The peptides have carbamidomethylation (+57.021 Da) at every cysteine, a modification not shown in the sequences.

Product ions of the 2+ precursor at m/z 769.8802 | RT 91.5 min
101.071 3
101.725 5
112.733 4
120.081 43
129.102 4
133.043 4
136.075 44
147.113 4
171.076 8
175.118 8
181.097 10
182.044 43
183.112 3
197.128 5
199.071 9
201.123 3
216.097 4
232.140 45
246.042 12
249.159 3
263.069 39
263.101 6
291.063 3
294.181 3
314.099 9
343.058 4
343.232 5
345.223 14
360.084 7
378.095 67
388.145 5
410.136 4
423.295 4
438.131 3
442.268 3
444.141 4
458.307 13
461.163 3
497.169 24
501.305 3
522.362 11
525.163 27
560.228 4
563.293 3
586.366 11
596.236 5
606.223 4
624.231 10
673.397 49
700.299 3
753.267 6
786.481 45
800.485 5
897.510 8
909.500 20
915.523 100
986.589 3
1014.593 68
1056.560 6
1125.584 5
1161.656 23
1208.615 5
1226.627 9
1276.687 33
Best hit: DM(ox)DFVELSQLIGR
Conf.: 99%
Mods: oxidation on M2
Formula: C66H107N17O23S
Calculated mass: 1537.7446 Da
Error: +0.8 ppm
Explained intensity: 74%
Cleavages seen: 11 of 12
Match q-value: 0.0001
Observed mass: 1537.746 Da
Fragment matches: {"101.071": "imm Q", "120.081": "imm F", "175.118": "y1", "183.112": "internal-LS-H2O", "199.071": "b2-CH4SO", "201.123": "internal-LS", "216.097": "internal-SQ", "232.140": "y2", "263.069": "b2", "263.101": "internal-DF", "314.099": "b3-CH4SO", "345.223": "y3", "360.084": "b3-H2O", "378.095": "b3", "410.136": "internal-M(ox)DF", "442.268": "internal-LSQL", "458.307": "y4", "461.163": "b4-CH4SO", "497.169": "a4", "525.163": "b4", "586.366": "y5", "596.236": "a5", "606.223": "b5-H2O", "624.231": "b5", "673.397": "y6", "753.267": "b6", "786.481": "y7", "897.510": "y8-H2O", "915.523": "y8", "1014.593": "y9", "1161.656": "y10", "1276.687": "y11"}

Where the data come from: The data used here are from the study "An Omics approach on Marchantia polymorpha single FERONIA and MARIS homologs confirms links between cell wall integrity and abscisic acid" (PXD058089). Material from Marchantia polymorpha was analysed. Conditions of this sample: run type: fraction series; material: thallus with rhizoids; pooled conditions: Tak-1, Tak-2, Mpfer-1, Mpmri-1; extract: strong cation exchange fractionation; fraction: SCX fraction 5. Cleaved with trypsin. Instrument: Q Exactive Plus (fragmentation by HCD).